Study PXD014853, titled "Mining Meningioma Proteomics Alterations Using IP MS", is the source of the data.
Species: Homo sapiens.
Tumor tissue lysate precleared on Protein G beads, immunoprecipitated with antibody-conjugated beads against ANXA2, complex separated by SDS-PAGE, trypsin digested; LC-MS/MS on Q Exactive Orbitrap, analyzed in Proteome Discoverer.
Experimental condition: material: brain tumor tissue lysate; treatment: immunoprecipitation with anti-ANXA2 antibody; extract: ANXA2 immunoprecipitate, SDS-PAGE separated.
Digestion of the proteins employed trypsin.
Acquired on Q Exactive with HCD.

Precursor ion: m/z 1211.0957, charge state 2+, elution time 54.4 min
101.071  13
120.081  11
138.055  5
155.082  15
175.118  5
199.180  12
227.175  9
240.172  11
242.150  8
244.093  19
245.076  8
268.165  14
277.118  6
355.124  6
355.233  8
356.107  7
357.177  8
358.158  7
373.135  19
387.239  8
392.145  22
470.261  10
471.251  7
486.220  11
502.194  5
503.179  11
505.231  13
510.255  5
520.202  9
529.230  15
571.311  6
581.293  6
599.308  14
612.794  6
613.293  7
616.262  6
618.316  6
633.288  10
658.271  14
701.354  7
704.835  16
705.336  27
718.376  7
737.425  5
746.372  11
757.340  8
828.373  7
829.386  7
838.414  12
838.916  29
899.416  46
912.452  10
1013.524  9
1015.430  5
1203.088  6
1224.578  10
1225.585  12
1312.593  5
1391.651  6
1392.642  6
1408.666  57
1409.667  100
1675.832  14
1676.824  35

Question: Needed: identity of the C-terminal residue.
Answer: Arginine, R.

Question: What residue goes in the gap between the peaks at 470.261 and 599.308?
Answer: That is a gap of 129.047, so it matches glutamate (E) (residue mass 129.043).

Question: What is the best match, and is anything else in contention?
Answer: LLQDEFPGIPSPLDAAVEC(cam)H(cam)R (confidence 0.90)

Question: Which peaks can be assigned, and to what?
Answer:
101.071 → immonium Q
120.081 → immonium F
175.118 → y1
199.180 → a2
227.175 → b2
242.150 → int. AAV
268.165 → int. PGI
355.124 → int. QDE-H2O
355.233 → b3
357.177 → int. LQD
373.135 → int. QDE
392.145 → int. DEF
470.261 → b4
486.220 → int. LQDE
510.255 → int. PSPLD
520.202 → int. QDEF
529.230 → y3
571.311 → a5
581.293 → b5-H2O
599.308 → b5
612.794 → y10++
613.293 → y10++ isotope
658.271 → y4
704.835 → y12++
705.336 → y12++ isotope
718.376 → a6
746.372 → b6
757.340 → y5
828.373 → y6
838.414 → y15++
899.416 → y7
1013.524 → b9
1224.578 → y10
1225.585 → y10 isotope
1391.651 → y12-NH3
1408.666 → y12
1675.832 → y15

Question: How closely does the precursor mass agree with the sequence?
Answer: The computed m/z is 1211.0970; the error is therefore -1.1 ppm.

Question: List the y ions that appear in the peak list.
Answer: y1, y3, y4, y5, y6, y7, y10, y12 and y15.

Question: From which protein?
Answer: Hemopexin (HPX, P02790), residues 131 to 151.